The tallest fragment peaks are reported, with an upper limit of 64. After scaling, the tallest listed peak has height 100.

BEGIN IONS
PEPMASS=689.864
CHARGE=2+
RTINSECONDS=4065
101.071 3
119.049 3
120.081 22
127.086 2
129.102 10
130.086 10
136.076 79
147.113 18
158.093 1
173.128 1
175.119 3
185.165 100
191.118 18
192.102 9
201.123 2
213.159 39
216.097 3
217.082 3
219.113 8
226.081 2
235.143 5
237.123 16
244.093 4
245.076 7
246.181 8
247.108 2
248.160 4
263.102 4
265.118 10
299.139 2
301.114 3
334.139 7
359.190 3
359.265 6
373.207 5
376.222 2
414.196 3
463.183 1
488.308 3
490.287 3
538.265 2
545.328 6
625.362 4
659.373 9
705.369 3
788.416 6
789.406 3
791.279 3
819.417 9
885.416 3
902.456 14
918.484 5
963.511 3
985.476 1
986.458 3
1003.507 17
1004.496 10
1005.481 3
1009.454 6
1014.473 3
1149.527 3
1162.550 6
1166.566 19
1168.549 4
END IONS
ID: LVYTNENGEIVK
Certainty: weak
Alternative assignments: LVYTNENGELVK, weak
Observed mass: 1377.713 Da
Peaks accounted for (best match): 185.165 [a2]; 136.076 [immonium Y]; 213.159 [b2]; 1166.566 [y10]; 147.113 [y1]; 1003.507 [y9]; 237.123 [int(YT-CO)]; 902.456 [y8]; 129.102 [y1-H2O]; 265.118 [int(YT)]; 130.086 [y1-NH3]; 659.373 [y6]; 246.181 [y2]; 359.265 [y3]; 545.328 [y5]; 788.416 [y7]; 244.093 [int(NE)]; 414.196 [int(NGEI)]; 216.097 [int(TN)]; 488.308 [y4]; 301.114 [int(ENG)]; 247.108 [int(YT-H2O)]; 226.081 [int(NE-H2O)]; 376.222 [b3]
Likely co-fragmented peptide: AFDEVNSQLETK [z=2] - 219.113 [b2]; 248.160 [y2]; 334.139 [b3]; 463.183 [b4]; 490.287 [y4]; 819.417 [y7]; 918.484 [y8]; 1162.550 [y10]

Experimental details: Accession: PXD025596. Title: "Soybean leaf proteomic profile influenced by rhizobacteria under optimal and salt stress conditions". Origin (species): Glycine max. The sample: material: leaf; setting: growth chamber, vermiculite; time: 28 days after planting. The digest was prepared with trypsin. Recorded on Q Exactive HF.